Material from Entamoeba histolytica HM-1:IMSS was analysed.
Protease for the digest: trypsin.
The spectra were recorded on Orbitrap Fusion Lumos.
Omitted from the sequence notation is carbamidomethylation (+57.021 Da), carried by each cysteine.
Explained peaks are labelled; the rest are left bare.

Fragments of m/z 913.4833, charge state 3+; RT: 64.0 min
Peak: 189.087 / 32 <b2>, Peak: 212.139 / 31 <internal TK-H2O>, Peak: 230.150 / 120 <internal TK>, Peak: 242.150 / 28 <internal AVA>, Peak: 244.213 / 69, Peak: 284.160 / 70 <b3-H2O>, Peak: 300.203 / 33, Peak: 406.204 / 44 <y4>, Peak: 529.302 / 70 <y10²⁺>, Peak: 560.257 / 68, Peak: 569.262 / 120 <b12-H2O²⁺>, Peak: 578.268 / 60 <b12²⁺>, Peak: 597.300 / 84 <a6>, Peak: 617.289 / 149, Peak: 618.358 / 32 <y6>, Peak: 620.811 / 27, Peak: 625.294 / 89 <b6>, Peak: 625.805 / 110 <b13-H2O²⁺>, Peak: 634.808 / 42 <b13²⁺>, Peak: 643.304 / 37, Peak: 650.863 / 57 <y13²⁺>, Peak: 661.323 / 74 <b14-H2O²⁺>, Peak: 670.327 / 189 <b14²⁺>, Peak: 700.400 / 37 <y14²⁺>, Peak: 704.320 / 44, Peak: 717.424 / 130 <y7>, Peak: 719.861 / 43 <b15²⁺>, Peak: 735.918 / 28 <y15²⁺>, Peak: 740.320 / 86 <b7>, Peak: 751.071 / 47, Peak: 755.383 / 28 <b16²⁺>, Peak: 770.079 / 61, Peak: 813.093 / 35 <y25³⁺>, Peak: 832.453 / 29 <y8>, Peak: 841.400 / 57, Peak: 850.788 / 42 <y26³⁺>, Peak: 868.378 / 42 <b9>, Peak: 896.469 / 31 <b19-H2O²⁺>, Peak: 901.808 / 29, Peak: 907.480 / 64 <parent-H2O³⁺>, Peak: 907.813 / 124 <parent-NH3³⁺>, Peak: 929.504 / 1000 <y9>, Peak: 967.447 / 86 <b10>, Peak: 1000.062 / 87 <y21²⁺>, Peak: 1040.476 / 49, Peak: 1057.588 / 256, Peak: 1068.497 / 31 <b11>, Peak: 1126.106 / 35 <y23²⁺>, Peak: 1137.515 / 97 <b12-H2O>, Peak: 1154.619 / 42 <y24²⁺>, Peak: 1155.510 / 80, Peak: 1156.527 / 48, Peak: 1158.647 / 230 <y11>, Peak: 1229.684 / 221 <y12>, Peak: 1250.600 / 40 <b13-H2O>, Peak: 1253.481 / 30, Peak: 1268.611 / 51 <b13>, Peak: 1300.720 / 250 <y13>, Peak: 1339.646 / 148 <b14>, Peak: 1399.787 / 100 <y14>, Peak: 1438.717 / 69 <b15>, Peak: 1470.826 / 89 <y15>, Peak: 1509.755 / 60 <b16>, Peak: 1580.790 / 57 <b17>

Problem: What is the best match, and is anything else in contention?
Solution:
* STLEGHN[Deamidated]GAVTSIAVAATKPDVLVSGSR: confident, 99%